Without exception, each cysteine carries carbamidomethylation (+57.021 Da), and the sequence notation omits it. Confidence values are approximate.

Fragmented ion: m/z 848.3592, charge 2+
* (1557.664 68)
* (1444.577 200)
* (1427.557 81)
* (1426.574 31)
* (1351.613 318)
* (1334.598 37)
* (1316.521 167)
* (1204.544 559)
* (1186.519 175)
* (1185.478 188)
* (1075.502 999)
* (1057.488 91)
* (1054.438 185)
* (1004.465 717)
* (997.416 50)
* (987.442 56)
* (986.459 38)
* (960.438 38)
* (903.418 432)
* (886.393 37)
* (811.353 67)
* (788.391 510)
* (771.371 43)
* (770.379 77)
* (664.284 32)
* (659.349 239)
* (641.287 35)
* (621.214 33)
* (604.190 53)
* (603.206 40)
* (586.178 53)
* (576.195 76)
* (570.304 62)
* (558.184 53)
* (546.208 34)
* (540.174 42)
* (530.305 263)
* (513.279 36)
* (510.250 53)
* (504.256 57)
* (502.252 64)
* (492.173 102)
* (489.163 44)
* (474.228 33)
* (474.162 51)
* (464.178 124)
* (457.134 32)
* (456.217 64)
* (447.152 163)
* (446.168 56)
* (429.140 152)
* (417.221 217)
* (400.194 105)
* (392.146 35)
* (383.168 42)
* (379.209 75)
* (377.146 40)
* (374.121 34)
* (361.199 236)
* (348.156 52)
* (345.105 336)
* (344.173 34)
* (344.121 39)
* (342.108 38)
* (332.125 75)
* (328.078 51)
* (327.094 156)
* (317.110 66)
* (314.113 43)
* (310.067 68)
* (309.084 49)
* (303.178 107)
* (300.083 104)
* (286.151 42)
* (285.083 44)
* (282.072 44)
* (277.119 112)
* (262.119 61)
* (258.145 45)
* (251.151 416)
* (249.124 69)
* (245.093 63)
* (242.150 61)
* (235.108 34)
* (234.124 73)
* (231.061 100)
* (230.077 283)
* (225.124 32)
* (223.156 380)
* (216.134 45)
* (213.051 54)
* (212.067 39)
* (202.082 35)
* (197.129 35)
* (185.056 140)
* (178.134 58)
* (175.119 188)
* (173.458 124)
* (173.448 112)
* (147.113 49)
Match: DNN(deam)FEATDEELNQR (85%); alternatively DN(deam)NFEATDEELNQR (15%)
The fragments leave the site open.
Mods: deamidation on N3; Intensity explained: 58%; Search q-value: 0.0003; Protein: Trigger factor (tig, Q8R5Z2); Position in protein: 366-379; Residues whose order the peaks leave open: D1-N2
Peak labels (first sequence): y1 (175.12), a2 (202.08), b2-18 (212.07), b2-17 (213.05), b2 (230.08), internal-FE-28 (249.12), internal-FE (277.12), y2-17 (286.15), y2 (303.18), a3 (317.11), b3-18 (327.09), b3-17 (328.08), b3 (345.11), internal-FEA (348.16), internal-DEE (374.12), internal-NN(deam)F (377.15), internal-N(deam)FE (392.15), y3-17 (400.19), y3 (417.22), a4 (464.18), b4-18 (474.16), b4 (492.17), y4-17 (513.28), y4 (530.31), b5-18 (603.21), b5-17 (604.19), b5 (621.21), y5 (659.35), y6-18 (770.38), y6-17 (771.37), y6 (788.39), y7-17 (886.39), y7 (903.42), y8-18 (986.46), y8-17 (987.44), y8 (1004.47), y9-18 (1057.49), y9 (1075.50), y10 (1204.54), y11-17 (1334.60), y11 (1351.61)

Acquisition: The sample was taken from Fusobacterium nucleatum subsp. nucleatum ATCC 23726. Protein digestion was performed with trypsin. Recorded with HCD fragmentation (instrument: Orbitrap Fusion).